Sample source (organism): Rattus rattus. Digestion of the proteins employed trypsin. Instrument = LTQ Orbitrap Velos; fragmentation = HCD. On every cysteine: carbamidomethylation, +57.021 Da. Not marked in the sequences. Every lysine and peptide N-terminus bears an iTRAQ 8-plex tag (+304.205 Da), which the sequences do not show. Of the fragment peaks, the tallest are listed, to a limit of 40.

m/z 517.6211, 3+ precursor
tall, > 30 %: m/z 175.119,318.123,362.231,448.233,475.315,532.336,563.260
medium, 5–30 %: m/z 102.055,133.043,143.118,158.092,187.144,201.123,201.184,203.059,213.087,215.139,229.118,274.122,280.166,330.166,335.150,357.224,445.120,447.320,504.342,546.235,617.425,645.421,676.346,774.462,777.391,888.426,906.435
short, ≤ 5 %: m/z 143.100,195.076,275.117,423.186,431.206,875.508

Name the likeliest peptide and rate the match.
GLGLETLDICR, 0.99

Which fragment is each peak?
imm(E) (102.055), imm(C(cam)) (133.043), y1-NH3 (158.092), y1 (175.119), int(TL-CO) (187.144), int(LD-CO) (201.123), int(TL) (215.139), int(LD) (229.118), int(IC) (274.122), y2-NH3 (318.123), y5-NH3^2 (330.166), y2 (335.150), b1 (362.231), y3-NH3 (431.206), a2 (447.320), y3 (448.233), b2 (475.315), a3 (504.342), b3 (532.336), y4-NH3 (546.235), y4 (563.260), a4 (617.425), b4 (645.421), y5 (676.346), b5 (774.462), y6 (777.391), b6 (875.508), y7-H2O (888.426), y7 (906.435)